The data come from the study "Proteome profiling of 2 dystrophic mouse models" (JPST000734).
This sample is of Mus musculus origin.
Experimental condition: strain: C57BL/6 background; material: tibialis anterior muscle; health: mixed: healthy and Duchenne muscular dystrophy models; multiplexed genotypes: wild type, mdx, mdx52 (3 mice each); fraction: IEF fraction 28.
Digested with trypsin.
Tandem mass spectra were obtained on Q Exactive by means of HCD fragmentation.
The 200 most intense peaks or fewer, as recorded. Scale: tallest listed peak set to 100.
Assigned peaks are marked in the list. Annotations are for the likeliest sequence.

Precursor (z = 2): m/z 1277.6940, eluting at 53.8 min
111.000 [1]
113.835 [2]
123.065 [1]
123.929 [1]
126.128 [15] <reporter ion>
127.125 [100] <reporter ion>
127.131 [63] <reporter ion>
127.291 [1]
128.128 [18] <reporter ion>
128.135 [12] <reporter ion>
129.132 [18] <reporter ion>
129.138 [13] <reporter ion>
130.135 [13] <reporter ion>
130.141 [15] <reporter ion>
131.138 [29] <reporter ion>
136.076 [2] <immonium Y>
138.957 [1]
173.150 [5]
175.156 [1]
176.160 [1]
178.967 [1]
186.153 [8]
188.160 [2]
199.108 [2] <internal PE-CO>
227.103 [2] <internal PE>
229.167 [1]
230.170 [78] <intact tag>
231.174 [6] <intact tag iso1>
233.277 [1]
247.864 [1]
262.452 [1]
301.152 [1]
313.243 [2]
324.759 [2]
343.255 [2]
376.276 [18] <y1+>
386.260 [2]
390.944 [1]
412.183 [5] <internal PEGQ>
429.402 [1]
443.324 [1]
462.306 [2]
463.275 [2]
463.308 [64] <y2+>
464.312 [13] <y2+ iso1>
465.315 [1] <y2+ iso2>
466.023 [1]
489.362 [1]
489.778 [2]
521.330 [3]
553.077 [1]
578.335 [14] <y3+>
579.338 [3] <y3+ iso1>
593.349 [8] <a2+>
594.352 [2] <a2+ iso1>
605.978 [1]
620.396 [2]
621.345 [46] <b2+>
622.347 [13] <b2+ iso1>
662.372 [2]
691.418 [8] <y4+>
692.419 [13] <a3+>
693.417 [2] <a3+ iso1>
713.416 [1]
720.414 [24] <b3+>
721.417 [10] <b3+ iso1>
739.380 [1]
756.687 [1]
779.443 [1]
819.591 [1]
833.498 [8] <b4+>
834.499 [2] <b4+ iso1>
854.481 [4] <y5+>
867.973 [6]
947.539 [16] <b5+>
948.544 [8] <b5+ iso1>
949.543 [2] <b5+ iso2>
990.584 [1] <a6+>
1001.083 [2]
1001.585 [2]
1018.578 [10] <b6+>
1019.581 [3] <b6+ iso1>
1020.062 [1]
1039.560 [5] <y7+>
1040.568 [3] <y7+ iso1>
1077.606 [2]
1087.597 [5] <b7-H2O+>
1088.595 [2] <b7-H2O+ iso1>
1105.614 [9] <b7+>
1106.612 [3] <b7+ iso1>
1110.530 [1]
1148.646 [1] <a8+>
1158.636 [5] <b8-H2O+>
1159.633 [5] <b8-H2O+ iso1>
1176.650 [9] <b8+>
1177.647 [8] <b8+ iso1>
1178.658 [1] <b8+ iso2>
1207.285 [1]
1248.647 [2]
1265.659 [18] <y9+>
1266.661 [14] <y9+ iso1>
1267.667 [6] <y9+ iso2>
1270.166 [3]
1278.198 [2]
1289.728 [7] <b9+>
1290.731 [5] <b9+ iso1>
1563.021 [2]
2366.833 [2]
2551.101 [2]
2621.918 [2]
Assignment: (+229.16)-YK(+100.02)VLNASAIPEGQYIDSK(+229.16) [90%]
Modifications: a TMT 6/10/11-plex tag on the N-terminus, succinylation on K2 and a TMT 6/10/11-plex tag on K18
Matched intensity: 89%
Bond coverage: 14 of 17
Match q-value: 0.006
Protein: Myosin-2 (Myh2, G3UW82)
Observed mass: 2553.373 Da
Residues whose order the peaks leave open: Y1-K2, P10-E11, G12-Q13